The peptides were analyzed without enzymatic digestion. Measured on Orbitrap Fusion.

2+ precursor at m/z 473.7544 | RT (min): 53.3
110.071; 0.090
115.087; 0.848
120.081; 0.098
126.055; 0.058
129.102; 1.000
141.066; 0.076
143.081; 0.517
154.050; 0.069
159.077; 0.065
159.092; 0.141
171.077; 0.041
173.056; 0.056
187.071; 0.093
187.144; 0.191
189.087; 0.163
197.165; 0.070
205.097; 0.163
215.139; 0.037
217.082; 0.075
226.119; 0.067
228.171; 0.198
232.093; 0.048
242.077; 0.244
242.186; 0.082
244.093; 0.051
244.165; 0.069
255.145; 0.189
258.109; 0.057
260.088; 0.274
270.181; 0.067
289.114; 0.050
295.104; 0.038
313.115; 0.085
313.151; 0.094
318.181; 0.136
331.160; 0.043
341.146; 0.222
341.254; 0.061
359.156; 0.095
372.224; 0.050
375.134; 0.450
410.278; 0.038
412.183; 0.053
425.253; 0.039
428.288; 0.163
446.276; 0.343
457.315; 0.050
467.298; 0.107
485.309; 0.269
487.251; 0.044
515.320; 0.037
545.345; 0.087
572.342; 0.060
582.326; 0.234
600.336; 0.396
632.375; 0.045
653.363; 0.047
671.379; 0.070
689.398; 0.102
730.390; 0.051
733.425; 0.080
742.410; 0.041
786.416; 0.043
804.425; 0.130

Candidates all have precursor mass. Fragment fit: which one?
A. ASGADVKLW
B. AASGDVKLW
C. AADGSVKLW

C

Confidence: 0.99
Peak annotations:
ion	m/z
a2	115.087
b2	143.081
Imm-W	159.092
y1	205.097
int(DGS-H2O)	242.077
int(ADG)	244.093
b3	258.109
int(DGS)	260.088
y2	318.181
int(VKL)	341.254
int(DGSV)	359.156
int(GSVK)	372.224
int(SVKL)	428.288
y3	446.276
y4	545.345
y5	632.375
y6	689.398
b8	742.410
y7-H2O	786.416
y7	804.425